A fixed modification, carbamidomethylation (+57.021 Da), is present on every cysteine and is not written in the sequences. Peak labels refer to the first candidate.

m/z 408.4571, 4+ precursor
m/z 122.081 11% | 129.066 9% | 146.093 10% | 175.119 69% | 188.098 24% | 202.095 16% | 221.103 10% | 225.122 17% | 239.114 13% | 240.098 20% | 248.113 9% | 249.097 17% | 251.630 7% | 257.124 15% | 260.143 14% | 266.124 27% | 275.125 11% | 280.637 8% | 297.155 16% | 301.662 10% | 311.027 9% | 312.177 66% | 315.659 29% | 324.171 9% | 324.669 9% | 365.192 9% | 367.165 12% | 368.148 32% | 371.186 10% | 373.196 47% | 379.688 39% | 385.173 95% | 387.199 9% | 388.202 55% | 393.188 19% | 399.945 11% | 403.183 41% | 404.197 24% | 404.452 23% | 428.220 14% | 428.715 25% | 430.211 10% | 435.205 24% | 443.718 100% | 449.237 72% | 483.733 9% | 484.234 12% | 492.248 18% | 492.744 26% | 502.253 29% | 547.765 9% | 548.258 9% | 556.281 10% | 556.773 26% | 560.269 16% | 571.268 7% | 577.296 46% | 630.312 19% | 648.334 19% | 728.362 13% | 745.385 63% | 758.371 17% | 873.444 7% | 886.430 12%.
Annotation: 175.119 is y1+, 202.095 is b3++, 225.122 is y3++, 248.113 is b2-H2O+, 249.097 is b2-NH3+, 251.630 is b4++, 257.124 is int(QQ), 266.124 is b2+, 275.125 is int(HH), 280.637 is y4-NH3++, 297.155 is int(QPA), 312.177 is y2+, 315.659 is b5++, 324.669 is y5++, 365.192 is int(QHV), 373.196 is y6++, 379.688 is b6++, 385.173 is b3-H2O+, 403.183 is b3+, 404.197 is parent-NH3++++, 428.715 is y7-NH3++, 435.205 is b7-NH3++, 443.718 is b7++, 449.237 is y3+, 483.733 is b8-NH3++, 492.248 is b8++, 492.744 is y8-NH3++, 502.253 is b4+, 556.773 is y9-NH3++, 560.269 is y4-NH3+, 577.296 is y4+, 630.312 is b5+, 648.334 is y5+, 728.362 is y6-NH3+, 745.385 is y6+, 758.371 is b6+, 873.444 is y7+, 886.430 is b7+
Best match: HQHVQQQPAQHHR
Confidence in the match: 99%
Also possible: none
Elemental formula: C68H103N29O19 | Theoretical neutral mass: 1629.7985 Da | Explained intensity: 75% | Bonds covered: 11 of 12 | From protein: Zinc finger protein 281 (ZNF281, Q9Y2X9) | Position in protein: 181-193 | Precursor neutral mass: 1629.799 Da | Residues the ladder does not order: H1-Q2

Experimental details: Sampled organism(s): Homo sapiens. Fragmentation was done with HCD.